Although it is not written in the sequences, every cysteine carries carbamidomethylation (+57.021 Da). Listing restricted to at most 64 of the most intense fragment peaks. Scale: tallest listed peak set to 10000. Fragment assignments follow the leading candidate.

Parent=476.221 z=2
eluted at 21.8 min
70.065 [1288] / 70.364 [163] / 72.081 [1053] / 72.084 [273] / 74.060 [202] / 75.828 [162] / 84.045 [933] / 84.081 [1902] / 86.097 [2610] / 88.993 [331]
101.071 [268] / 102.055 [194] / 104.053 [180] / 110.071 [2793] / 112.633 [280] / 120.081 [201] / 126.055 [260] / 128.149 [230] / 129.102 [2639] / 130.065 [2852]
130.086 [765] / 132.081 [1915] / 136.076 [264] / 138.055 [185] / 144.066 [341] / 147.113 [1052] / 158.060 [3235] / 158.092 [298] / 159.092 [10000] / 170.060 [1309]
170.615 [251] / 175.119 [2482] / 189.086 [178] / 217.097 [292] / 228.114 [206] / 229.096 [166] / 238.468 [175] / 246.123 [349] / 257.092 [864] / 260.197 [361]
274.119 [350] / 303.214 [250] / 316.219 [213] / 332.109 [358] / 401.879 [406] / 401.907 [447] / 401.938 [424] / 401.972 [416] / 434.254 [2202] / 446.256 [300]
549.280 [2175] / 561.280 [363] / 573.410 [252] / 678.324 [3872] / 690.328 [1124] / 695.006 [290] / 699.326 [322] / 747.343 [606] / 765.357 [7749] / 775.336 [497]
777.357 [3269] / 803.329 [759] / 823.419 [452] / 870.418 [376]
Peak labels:
  84.045 imm(E-H2O)
  84.081 imm(K-NH3)
  102.055 imm(E)
  104.053 imm(M)
  158.092 y1-NH3
  159.092 imm(W)
  175.119 y1
  246.123 a2
  274.119 b2
  303.214 y2
  332.109 int SED
  434.254 y3
  549.280 y4
  678.324 y5
  747.343 y6-H2O
  765.357 y6
Call: WSEDMKR
Confidence: 0.99
Modifications: none
Explained intensity: 48%
Cleavages seen: 6 of 6
Taxon: Schistosoma mansoni
Observed mass: 950.427 Da

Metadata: The sample is from Schistosoma mansoni. Conditions of this sample: material: esophageal fragment; time: adult, 45 days after mouse infection. Digested with trypsin.